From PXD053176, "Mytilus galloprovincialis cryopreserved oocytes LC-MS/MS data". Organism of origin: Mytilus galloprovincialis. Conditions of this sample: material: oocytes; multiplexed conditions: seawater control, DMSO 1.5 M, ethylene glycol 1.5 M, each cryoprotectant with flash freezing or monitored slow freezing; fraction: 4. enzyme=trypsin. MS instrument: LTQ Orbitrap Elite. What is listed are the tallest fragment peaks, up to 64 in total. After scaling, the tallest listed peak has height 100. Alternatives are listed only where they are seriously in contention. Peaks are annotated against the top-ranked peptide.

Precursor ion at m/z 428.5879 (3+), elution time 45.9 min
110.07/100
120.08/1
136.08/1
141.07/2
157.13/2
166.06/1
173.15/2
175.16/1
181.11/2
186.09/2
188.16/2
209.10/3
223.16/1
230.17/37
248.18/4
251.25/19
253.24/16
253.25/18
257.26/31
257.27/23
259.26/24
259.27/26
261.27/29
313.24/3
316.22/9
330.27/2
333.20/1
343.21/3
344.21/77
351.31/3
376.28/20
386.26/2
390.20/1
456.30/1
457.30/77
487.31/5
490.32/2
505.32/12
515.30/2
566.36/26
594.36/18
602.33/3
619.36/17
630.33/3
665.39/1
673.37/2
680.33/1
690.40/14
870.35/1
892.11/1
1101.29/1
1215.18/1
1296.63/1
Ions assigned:
y1 376.28
y2 505.32
y3 619.36
y4 690.40
b1 344.21
b2 457.30
b3 594.36
b4 665.39
b4^2+ 333.20
y2-18 487.31
y3-17 602.33
y4-17 673.37
a1 316.22
a3 566.36
internal HA-28 181.11
internal AN 186.09
internal HA 209.10
immonium H 110.07
tag ion 230.17
Best hit: [+229.1629]-NLHANEK[+229.1629], probability 0.99
Precursor mass error: +1.5 ppm
Matched intensity: 65%
Bond coverage: 6 of 6
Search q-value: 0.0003
Protein match: protein-tyrosine-phosphatase (MGAL_10B075682, A0A8B6HHH4)